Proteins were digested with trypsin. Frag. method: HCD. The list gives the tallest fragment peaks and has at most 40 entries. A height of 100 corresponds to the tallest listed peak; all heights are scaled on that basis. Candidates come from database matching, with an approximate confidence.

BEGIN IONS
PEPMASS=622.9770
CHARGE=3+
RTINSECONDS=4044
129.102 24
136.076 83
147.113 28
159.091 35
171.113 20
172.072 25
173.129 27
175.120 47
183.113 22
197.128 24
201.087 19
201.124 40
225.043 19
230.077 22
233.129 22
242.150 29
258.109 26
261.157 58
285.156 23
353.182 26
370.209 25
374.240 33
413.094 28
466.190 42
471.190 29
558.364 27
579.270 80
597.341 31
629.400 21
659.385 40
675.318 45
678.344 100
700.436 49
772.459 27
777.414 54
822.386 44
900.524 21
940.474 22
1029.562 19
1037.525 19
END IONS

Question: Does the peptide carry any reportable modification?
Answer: Yes, report carbamidomethylation on C14.

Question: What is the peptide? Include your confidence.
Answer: NGIELTDSPYVVLC[Carbamidomethyl]MR (prob. 0.99)

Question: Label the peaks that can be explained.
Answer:
y(5)	678.344
immonium Y	136.076
y(4)	579.270
y(6)	777.414
y(1)	175.120
y(3)	466.190
b(2)	172.072
b(3)	285.156
y(7)	940.474
y(8)	1037.525
Looks chimeric with: QLQVQIQEAEAAALLGGK/3 at m/z 623.01, with y(1) 147.113, b(2) 242.150, y(3) 261.157, b(3) 370.209, y(4) 374.240, y(6) 558.364, y(7) 629.400, y(8) 700.436, y(11) 1029.562